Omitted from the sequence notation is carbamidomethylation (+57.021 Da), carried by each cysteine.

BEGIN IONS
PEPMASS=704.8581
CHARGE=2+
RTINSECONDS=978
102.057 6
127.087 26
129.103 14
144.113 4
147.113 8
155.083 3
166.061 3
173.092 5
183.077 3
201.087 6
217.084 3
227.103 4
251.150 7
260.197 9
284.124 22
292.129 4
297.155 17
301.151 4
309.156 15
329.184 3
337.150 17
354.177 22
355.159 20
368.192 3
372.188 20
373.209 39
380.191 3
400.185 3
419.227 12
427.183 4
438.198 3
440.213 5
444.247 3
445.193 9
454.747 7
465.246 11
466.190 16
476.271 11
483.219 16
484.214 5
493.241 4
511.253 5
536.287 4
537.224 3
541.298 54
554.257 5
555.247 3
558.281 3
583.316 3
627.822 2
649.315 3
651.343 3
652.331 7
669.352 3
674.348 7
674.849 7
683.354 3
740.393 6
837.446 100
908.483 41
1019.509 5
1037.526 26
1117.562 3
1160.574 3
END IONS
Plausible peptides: {"EAK[Carbamyl]EAPAQPAPEK": "90%"}
Modifications: carbamylation on K3 | Theoretical neutral mass: 1407.6994 Da | Protein: Splicing factor 3A subunit 2 (SF3A2, Q15428)
Explained peaks: 837.446 (y8+), 541.298 (y5+), 908.483 (y9+), 373.209 (y3+), 1037.526 (y10+), 354.177 (b3-H2O+), 355.159 (b3-NH3+), 372.188 (b3+), 297.155 (internal PAQ), 483.219 (b4-H2O+), 129.103 (y1-H2O+), 419.227 (y8++), 465.246 (internal PAQPA), 147.113 (y1+), 652.331 (y6-NH3+), 454.747 (y9++), 102.057 (a1+), 740.393 (y7+), 201.087 (b2+), 554.257 (b5-H2O+), 1019.509 (y10-H2O+), 173.092 (a2+), 227.103 (internal PE), 301.151 (internal K[Carbamyl]E), 183.077 (b2-H2O+), 651.343 (y6-H2O+), 368.192 (internal APAQ), 669.352 (y6+), 444.247 (y4+), 555.247 (b5-NH3+), 558.281 (b11-H2O++)

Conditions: Organism: Homo sapiens. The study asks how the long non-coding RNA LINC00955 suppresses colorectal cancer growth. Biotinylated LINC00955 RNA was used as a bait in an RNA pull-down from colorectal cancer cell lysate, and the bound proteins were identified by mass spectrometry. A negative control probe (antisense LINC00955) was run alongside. Recorded for this sample: treatment: bait: biotinylated LINC00955 RNA probe. Peptides were produced with trypsin as the protease. Fragmentation was carried out by HCD, with Q Exactive HF as the instrument.